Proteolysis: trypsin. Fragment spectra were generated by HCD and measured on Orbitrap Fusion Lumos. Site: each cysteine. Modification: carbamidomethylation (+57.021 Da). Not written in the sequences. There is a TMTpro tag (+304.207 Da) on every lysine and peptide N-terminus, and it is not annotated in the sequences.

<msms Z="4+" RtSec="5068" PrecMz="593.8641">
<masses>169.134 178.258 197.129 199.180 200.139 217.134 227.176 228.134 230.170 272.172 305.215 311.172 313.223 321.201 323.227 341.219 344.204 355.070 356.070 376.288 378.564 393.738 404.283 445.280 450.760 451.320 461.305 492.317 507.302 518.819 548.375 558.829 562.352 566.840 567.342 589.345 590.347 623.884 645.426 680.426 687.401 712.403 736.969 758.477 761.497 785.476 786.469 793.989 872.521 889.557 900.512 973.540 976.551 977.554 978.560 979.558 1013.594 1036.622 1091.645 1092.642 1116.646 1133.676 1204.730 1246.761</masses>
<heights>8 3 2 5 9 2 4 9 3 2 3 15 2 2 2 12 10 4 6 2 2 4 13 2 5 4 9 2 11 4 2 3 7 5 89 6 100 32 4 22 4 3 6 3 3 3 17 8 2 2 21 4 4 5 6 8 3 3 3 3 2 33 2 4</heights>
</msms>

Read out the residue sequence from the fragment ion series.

Precursor m/z 593.8641, charge 4+, neutral mass 2371.427 Da.

y series, read from the C-terminus, beginning at water plus a proton (19.018):
y2 272.172: +253.154 = a gap that fits P + R (order open)
y4 761.497: +489.325 = a gap that fits G + K(+304.21) (order open)
y5 889.557: +128.060 = Q
y6 1036.622: +147.065 = F
y7 1133.676: +97.054 = P
y8 1246.761: +113.085 = L/I
Last y ion to whole peptide (MH+): 1125.67 = an unread stretch

b-ion series, N-terminus onward, starting at 1.007 (a proton):
b1 404.283: +403.276 = V with the terminal +304.21
b2 461.305: +57.022 = G
b3 590.347: +129.042 = E
b4 687.401: +97.054 = P
b5 786.469: +99.068 = V
b6 900.512: +114.043 = N
b7 1013.594: +113.082 = L/I

From b 1013.594, y 1246.761 and the neutral mass: 113.09 = L/I

That gives VGEPVNLLLPFQ[489.325][253.154]; these steps do not settle the rest. L stands for leucine or isoleucine, which have the same mass.

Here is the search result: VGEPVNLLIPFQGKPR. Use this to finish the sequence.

489.325 Da is GK[TMTpro], whose residues add up to 489.324.
253.154 Da is PR, whose residues add up to 253.154.
Calculated mass 2371.424 Da; observed 2371.427 Da.

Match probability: 99%
Assignments:
m/z 169.134: int(PV-CO)
m/z 197.129: int(PV)
m/z 199.180: int(LL-CO)
m/z 200.139: int(NL-CO)
m/z 227.176: int(LL)
m/z 228.134: int(NL)
m/z 272.172: y2
m/z 305.215: cleaved tag
m/z 311.172: int(PVN)
m/z 341.219: int(NLL)
m/z 376.288: a1
m/z 378.564: y7^3
m/z 404.283: b1
m/z 445.280: y5^2
m/z 461.305: b2
m/z 518.819: y6^2
m/z 558.829: y7-NH3^2
m/z 562.352: a3
m/z 567.342: y7^2
m/z 590.347: b3
m/z 623.884: y8^2
m/z 680.426: y9^2
m/z 687.401: b4
m/z 736.969: y10^2
m/z 758.477: a5
m/z 761.497: y4
m/z 785.476: y11-NH3^2
m/z 786.469: b5
m/z 793.989: y11^2
m/z 872.521: y5-NH3
m/z 889.557: y5
m/z 900.512: b6
m/z 1013.594: b7
m/z 1036.622: y6
m/z 1116.646: y7-NH3
m/z 1133.676: y7
m/z 1246.761: y8